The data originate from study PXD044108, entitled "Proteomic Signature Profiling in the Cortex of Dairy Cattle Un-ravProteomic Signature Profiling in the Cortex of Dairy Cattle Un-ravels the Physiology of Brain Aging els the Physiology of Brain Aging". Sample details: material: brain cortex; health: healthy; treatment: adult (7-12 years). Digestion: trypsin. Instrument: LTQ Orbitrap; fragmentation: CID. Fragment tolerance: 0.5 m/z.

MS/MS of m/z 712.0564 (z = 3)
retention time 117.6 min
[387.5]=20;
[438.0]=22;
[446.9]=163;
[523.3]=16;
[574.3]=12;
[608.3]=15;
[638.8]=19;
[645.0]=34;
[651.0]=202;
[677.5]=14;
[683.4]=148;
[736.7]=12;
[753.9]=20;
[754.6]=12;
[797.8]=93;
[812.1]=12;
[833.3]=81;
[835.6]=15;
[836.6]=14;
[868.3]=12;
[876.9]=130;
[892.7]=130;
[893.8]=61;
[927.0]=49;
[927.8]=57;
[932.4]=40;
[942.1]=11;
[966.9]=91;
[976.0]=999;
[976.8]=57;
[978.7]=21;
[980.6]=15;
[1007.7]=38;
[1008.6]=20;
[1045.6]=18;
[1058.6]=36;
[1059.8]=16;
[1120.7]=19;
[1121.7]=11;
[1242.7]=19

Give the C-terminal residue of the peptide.
R, that is, arginine.

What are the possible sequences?
SPPTSASVSTVIDGPTHILVR
Confidence: 99%

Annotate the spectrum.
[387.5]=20 n/a;
[438.0]=22 n/a;
[446.9]=163 y8 2+;
[523.3]=16 n/a;
[574.3]=12 n/a;
[608.3]=15 n/a;
[638.8]=19 n/a;
[645.0]=34 n/a;
[651.0]=202 n/a;
[677.5]=14 n/a;
[683.4]=148 y20 3+;
[736.7]=12 n/a;
[753.9]=20 n/a;
[754.6]=12 n/a;
[797.8]=93 y15 2+;
[812.1]=12 n/a;
[833.3]=81 y16 2+;
[835.6]=15 n/a;
[836.6]=14 n/a;
[868.3]=12 n/a;
[876.9]=130 y17 2+;
[892.7]=130 y8;
[893.8]=61 y8 M+1;
[927.0]=49 y18 2+;
[927.8]=57 n/a;
[932.4]=40 n/a;
[942.1]=11 n/a;
[966.9]=91 y19-H2O 2+;
[976.0]=999 y19 2+;
[976.8]=57 n/a;
[978.7]=21 n/a;
[980.6]=15 n/a;
[1007.7]=38 y9;
[1008.6]=20 y9 M+1;
[1045.6]=18 n/a;
[1058.6]=36 n/a;
[1059.8]=16 n/a;
[1120.7]=19 y10;
[1121.7]=11 y10 M+1;
[1242.7]=19 n/a

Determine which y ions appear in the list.
y8, y9, y10, y15, y16, y17, y18, y19 and y20.